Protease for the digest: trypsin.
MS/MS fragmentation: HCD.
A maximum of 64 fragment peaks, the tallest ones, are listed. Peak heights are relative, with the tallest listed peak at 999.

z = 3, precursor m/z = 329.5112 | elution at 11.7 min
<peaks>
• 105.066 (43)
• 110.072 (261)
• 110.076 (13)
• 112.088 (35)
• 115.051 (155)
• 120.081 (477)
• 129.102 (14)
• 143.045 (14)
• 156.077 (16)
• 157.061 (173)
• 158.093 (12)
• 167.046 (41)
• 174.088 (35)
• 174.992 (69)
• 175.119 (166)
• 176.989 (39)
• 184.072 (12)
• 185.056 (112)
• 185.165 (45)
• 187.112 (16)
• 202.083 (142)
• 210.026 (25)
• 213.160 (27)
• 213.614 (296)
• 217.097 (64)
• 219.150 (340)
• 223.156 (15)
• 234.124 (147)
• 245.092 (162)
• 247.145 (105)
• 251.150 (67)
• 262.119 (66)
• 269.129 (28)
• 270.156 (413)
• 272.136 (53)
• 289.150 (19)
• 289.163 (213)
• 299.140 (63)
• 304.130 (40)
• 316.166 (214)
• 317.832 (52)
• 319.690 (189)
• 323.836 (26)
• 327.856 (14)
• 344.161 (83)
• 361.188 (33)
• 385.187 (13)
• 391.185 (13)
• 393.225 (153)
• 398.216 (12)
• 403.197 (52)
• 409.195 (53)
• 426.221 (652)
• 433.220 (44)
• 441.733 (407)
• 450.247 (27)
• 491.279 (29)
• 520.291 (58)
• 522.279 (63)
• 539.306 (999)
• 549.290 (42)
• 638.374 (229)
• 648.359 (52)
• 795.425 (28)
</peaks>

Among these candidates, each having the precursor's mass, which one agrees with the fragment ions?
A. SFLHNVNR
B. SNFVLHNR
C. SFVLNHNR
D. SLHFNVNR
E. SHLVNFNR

SNFVLHNR, choice B.

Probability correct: 99%
Peaks accounted for:
- 175.119: y1
- 289.163: y2
- 426.221: y3
- 213.614: y3++
- 539.306: y4
- 270.156: y4++
- 638.374: y5
- 319.690: y5++
- 393.225: y6++
- 450.247: y7++
- 202.083: b2
- 158.093: y1-NH3
- 272.136: y2-NH3
- 409.195: y3-NH3
- 522.279: y4-NH3
- 441.733: y7-NH3++
- 184.072: b2-H2O
- 185.056: b2-NH3
- 174.088: a2
- 323.836: precursor-NH3+++
- 185.165: int. VL-CO
- 213.160: int. VL
- 219.150: int. FV-CO
- 223.156: int. LH-CO
- 234.124: int. NF-CO
- 247.145: int. FV
- 251.150: int. LH
- 262.119: int. NF
- 361.188: int. NFV
- 110.072: imm H
- 112.088: imm R-NH3
- 120.081: imm F